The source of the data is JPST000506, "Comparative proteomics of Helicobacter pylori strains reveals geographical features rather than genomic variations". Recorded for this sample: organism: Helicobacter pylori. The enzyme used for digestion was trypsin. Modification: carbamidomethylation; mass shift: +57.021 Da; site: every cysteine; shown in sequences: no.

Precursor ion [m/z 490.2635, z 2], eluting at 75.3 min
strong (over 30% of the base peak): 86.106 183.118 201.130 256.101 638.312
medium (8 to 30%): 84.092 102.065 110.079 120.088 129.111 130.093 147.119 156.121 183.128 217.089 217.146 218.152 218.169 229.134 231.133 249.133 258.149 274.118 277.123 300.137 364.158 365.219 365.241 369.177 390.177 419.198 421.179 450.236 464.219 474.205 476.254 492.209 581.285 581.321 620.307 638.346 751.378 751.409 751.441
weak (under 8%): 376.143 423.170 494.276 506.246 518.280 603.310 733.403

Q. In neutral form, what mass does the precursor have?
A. The calculation (m/z − 1.00728) × 2 returns 978.512 Da.

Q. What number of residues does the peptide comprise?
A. Length: 9 residues.

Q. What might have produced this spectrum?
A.
- EVIGSEFAK (very strong, 98%)

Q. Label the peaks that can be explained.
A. 218.15: y(2); 365.22: y(3); 476.25: y(4)-H2O; 581.29: y(5); 620.31: y(6)-H2O; 638.31: y(6); 751.41: y(7)

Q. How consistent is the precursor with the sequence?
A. Calc. m/z 490.2584, error +10.4 ppm.

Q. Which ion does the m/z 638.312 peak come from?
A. The signal at m/z 638.312 corresponds to y(6), namely the last 6 residues (GSEFAK), charge 1+.